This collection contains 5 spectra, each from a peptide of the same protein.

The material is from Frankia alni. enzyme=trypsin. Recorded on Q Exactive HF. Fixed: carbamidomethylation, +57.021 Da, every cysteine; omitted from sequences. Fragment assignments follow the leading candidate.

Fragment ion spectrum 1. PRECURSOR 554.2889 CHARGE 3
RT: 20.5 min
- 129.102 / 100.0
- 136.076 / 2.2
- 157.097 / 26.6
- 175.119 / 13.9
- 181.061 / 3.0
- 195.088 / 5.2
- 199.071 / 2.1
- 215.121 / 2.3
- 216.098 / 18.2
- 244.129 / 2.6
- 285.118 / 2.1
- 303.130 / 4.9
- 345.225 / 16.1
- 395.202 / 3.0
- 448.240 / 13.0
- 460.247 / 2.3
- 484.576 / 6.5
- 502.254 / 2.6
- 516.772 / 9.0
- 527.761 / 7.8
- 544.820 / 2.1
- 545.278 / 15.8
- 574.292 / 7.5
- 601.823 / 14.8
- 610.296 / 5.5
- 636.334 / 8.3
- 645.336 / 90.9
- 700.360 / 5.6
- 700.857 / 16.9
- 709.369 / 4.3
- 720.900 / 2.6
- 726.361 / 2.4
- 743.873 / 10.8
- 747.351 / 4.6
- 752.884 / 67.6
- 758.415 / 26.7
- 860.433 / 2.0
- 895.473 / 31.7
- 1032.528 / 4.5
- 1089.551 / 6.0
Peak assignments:
* 129.10 = a2
* 157.10 = b2
* 175.12 = y1
* 195.09 = int(GH)
* 216.10 = int(SQ)
* 244.13 = b3
* 285.12 = int(SQS-18)
* 303.13 = int(SQS)
* 345.23 = y3
* 395.20 = int(SLGH)
* 448.24 = y8(2+)
* 460.25 = y4
* 502.25 = y14(3+)
* 516.77 = y9(2+)
* 545.28 = y10(2+)
* 574.29 = y5
* 601.82 = y11(2+)
* 636.33 = y12-18(2+)
* 645.34 = y6
* 700.36 = y13-18(2+)
* 700.86 = y13-17(2+)
* 709.37 = y13(2+)
* 743.87 = b15(2+)
* 752.88 = y14(2+)
* 758.42 = y7
* 895.47 = y8
* 1032.53 = y9
* 1089.55 = y10
Putative peptide: GVSQSLGHHIANDAVR - confident, 99%

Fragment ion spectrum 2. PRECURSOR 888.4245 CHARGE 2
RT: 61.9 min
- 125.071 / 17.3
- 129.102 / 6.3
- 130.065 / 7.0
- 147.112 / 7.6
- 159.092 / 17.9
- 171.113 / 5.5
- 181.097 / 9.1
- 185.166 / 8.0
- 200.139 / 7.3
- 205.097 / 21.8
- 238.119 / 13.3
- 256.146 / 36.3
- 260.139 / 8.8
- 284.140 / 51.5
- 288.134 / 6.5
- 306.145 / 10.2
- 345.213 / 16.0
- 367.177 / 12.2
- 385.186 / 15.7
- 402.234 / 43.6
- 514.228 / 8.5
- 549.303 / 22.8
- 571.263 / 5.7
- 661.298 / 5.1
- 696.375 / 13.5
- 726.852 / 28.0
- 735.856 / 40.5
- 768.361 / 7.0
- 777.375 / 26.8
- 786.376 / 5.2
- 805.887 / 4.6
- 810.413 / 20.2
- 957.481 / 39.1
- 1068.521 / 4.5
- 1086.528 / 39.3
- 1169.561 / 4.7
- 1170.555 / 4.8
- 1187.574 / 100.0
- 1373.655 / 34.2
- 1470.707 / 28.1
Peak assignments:
* 129.10 = y1-18
* 147.11 = y1
* 159.09 = imm. W
* 205.10 = b2
* 256.15 = int(PW-28)
* 284.14 = int(PW)
* 288.13 = b3-18
* 306.15 = b3
* 345.21 = y3
* 385.19 = b4-18
* 402.23 = y4
* 514.23 = int(PWTE)
* 549.30 = y5
* 571.26 = b5-18
* 661.30 = int(PWTEF)
* 696.38 = y6
* 726.85 = y12-18(2+)
* 735.86 = y12(2+)
* 777.38 = y13-18(2+)
* 786.38 = y13(2+)
* 805.89 = y14-18(2+)
* 810.41 = y7
* 957.48 = y8
* 1068.52 = y9-18
* 1086.53 = y9
* 1169.56 = y10-18
* 1170.56 = y10-17
* 1187.57 = y10
* 1373.66 = y11
* 1470.71 = y12
Putative peptide: FGTPWTEFNFFGPTK - confident, 99%

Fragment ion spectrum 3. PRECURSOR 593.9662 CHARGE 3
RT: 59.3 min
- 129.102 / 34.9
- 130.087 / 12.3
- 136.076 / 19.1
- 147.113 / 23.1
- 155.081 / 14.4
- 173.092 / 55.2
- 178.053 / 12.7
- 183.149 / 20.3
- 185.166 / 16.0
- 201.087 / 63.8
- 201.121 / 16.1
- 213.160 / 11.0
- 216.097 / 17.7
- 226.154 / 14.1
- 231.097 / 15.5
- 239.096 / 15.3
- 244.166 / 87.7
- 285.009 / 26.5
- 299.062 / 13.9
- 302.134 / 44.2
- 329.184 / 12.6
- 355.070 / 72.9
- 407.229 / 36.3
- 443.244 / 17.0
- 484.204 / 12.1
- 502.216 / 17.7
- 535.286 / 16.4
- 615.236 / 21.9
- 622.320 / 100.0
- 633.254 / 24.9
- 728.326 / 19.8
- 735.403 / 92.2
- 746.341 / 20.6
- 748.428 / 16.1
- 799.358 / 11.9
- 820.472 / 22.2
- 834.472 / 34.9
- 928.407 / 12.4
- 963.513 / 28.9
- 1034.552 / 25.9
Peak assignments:
* 129.10 = y1-18
* 130.09 = y1-17
* 136.08 = imm. Y
* 147.11 = y1
* 173.09 = a2
* 185.17 = int(VL-28)
* 201.09 = b2
* 201.12 = int(LS)
* 213.16 = int(VL)
* 216.10 = int(SQ)
* 226.15 = y2-18
* 231.10 = int(ET)
* 244.17 = y2
* 302.13 = b3
* 329.18 = int(LSQ)
* 407.23 = y3
* 484.20 = b5-18
* 502.22 = b5
* 535.29 = y4
* 622.32 = y5
* 633.25 = b6
* 728.33 = b7-18
* 735.40 = y6
* 746.34 = b7
* 799.36 = b8-18
* 834.47 = y7
* 928.41 = b9-18
* 963.51 = y8
* 1034.55 = y9
Putative peptide: AETEAMIAEVLSQYPK - confident, 99%

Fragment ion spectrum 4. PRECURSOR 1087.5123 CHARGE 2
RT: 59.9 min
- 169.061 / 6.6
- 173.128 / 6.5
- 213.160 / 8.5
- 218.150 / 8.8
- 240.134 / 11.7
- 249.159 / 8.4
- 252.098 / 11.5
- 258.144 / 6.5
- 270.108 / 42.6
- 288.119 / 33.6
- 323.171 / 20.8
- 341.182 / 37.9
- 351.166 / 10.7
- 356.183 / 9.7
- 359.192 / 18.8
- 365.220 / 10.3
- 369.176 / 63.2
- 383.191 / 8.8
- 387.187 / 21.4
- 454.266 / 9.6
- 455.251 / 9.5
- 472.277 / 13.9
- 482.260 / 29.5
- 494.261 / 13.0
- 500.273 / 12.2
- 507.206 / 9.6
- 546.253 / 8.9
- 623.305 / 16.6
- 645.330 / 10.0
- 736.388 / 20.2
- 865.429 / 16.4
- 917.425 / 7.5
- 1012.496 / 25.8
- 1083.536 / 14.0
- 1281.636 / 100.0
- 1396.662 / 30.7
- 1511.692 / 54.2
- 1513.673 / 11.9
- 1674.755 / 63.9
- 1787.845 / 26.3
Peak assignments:
* 169.06 = b2-18
* 213.16 = int(VL)
* 218.15 = y2
* 240.13 = int(GTV-18)
* 258.14 = int(GTV)
* 270.11 = b3-18
* 288.12 = b3
* 359.19 = a4
* 365.22 = y3
* 369.18 = b4-18
* 387.19 = b4
* 472.28 = a5
* 482.26 = b5-18
* 494.26 = y4
* 500.27 = b5
* 507.21 = int(LYDD)
* 546.25 = int(PTAFE)
* 623.31 = y5
* 645.33 = b6-18
* 736.39 = y6
* 865.43 = y7
* 1012.50 = y8
* 1083.54 = y9
* 1281.64 = y11
* 1396.66 = y12
* 1511.69 = y13
* 1674.76 = y14
* 1787.85 = y15
Putative peptide: EGTVLYDDPTAFELEEFAK - confident, 99%

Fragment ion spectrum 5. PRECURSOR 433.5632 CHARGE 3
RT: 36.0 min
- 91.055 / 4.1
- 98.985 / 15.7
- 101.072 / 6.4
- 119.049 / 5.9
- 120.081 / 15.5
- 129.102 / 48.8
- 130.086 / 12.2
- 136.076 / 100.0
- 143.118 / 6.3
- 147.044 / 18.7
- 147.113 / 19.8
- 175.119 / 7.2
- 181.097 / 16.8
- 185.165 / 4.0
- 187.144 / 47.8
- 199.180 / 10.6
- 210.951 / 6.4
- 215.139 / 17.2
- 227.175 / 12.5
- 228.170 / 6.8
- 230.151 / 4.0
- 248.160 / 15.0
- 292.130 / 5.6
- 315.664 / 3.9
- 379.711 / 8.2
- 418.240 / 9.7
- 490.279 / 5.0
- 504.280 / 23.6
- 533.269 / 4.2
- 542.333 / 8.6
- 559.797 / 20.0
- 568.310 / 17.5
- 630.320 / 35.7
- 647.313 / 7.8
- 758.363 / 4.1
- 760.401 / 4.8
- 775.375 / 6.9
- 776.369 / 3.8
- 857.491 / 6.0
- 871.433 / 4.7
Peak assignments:
* 101.07 = imm. Q
* 120.08 = imm. F
* 129.10 = y1-18
* 130.09 = y1-17
* 136.08 = imm. Y
* 147.11 = y1
* 187.14 = int(IT-28)
* 215.14 = int(IT)
* 230.15 = y2-18
* 248.16 = y2
* 292.13 = b2
* 504.28 = y8(2+)
* 559.80 = y9-17(2+)
* 568.31 = y9(2+)
Putative peptide: YQVRFDEITK - confident, 99%

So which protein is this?
Nitrogenase protein alpha chain (nifD, Q0RAV5).

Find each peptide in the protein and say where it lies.
AETEAMIAEVLSQYPK (10-25), GVSQSLGHHIANDAVR (190-205), FGTPWTEFNFFGPTK (290-304), YQVRFDEITK (331-340), EGTVLYDDPTAFELEEFAK (396-414).

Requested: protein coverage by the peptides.
76 of 486 residues covered (16%).